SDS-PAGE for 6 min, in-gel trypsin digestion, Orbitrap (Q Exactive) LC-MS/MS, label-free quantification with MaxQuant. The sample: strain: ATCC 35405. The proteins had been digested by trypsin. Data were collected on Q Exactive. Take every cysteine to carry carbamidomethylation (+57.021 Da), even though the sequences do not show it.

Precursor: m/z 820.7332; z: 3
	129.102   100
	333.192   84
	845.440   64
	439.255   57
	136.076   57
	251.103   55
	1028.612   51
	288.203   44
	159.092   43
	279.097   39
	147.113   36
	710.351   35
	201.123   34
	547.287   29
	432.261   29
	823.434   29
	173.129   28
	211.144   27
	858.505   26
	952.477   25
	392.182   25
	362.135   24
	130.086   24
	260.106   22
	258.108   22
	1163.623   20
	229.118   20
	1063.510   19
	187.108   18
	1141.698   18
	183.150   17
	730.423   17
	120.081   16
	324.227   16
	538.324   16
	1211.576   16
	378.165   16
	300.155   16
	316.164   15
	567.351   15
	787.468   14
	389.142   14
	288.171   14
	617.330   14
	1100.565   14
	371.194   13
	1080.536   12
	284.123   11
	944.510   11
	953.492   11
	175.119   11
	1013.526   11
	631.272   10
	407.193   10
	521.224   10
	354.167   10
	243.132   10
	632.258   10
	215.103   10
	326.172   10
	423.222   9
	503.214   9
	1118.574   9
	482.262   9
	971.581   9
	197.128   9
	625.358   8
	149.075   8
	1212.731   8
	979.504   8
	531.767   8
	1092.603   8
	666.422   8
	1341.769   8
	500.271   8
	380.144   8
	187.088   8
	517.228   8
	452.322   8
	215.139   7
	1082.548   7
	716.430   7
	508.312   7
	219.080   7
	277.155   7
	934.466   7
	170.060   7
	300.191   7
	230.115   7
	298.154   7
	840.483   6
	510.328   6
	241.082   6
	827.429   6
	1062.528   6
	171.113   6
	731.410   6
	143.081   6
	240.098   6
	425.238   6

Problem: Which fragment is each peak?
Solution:
  147.11 y1
  333.19 y2
  432.26 y3
  547.29 y4
  710.35 y5
  823.43 y6
  952.48 y7
  1080.54 y8
  1211.58 y9
  279.10 b2
  407.19 b3
  617.33 b5
  845.44 b7
  423.22 b7²⁺
  944.51 b8
  1118.57 b10
  129.10 y1-H2O
  130.09 y1-NH3
  316.16 y2-NH3
  934.47 y7-H2O
  1062.53 y8-H2O
  1063.51 y8-NH3
  531.77 y8-H2O²⁺
  1082.55 y18-H2O²⁺
  827.43 b7-H2O
  1013.53 b9-H2O
  1100.57 b10-H2O
  251.10 a2
  183.15 PL-CO internal
  187.11 VS internal
  211.14 PL internal
  215.10 DV internal
  215.14 EL-CO internal
  219.08 SM internal
  229.12 LD internal
  230.12 QE-CO internal
  240.10 QE-H2O internal
  243.13 EL internal
  258.11 QE internal
  260.11 MQ internal
  277.16 LY internal
  324.23 PLL internal
  371.19 QEL internal
  378.17 YDV internal
  392.18 LYD internal
  439.26 PLLD internal
  452.32 KPLL internal
  521.22 ELYD internal
  538.32 PLLDV internal
  625.36 PLLDVS internal
  136.08 immonium Y
  159.09 immonium W

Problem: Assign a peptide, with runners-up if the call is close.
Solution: DYKPLLDVSSMMQELYDVWK (confidence 0.99)
Probable second peptide in the scan: TVVEAIGIAASLIDLR (2+, m/z 820.98): y1 175.12, b2 201.12, y2 288.20, b3 300.19, b5 500.27, y6 716.43, y7 787.47, y8 858.51, y10 1028.61, y11 1141.70, y12 1212.73, y13 1341.77